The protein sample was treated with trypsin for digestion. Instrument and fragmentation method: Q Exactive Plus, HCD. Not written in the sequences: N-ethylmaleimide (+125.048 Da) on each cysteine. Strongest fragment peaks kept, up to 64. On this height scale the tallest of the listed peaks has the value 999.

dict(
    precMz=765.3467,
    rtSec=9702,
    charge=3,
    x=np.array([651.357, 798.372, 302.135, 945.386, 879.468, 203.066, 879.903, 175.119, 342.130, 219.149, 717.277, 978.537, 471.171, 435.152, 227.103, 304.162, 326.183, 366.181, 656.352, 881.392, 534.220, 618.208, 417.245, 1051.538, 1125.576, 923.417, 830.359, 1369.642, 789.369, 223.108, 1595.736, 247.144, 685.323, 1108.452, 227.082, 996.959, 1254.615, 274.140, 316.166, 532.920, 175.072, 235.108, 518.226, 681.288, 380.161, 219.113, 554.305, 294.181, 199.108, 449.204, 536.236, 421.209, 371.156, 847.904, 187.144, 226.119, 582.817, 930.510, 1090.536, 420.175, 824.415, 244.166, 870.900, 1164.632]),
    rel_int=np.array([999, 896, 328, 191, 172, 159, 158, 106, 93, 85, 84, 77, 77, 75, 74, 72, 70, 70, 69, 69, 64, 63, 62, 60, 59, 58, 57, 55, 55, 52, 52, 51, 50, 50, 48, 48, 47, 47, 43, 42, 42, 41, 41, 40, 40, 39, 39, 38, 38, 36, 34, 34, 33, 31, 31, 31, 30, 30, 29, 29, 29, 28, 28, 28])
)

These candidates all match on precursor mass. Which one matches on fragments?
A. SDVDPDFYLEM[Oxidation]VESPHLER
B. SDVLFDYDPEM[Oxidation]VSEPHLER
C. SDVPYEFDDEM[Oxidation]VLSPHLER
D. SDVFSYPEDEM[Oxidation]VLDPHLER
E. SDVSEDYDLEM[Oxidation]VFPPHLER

Option: D; peptide: SDVFSYPEDEM[Oxidation]VLDPHLER. How many b and y ions match? 9 for A, 9 for B, 9 for C, 21 for D and 9 for E.

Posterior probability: 99%
Peak labels:
651.357 → y_5
798.372 → y_13^2
302.135 → b_3
879.468 → y_7
203.066 → b_2
879.903 → y_14^2
175.119 → y_1
342.130 → internal PED
219.149 → internal VF-28
717.277 → internal PEDEM[Oxidation]V
978.537 → y_8
471.171 → internal PEDE
227.103 → internal PE
304.162 → y_2
326.183 → y_5^2
618.208 → internal PEDEM[Oxidation]
417.245 → y_3
1125.576 → y_9
923.417 → y_15^2
1369.642 → y_11
789.369 → y_13-18^2
1595.736 → y_13
247.144 → internal VF
685.323 → y_11^2
996.959 → y_16^2
1254.615 → y_10
274.140 → a_3
175.072 → a_2
235.108 → internal FS
518.226 → b_5-18
681.288 → b_6-18
554.305 → y_4
199.108 → internal PE-28
449.204 → b_4
536.236 → b_5
421.209 → a_4
847.904 → y_14-64^2
870.900 → y_14-18^2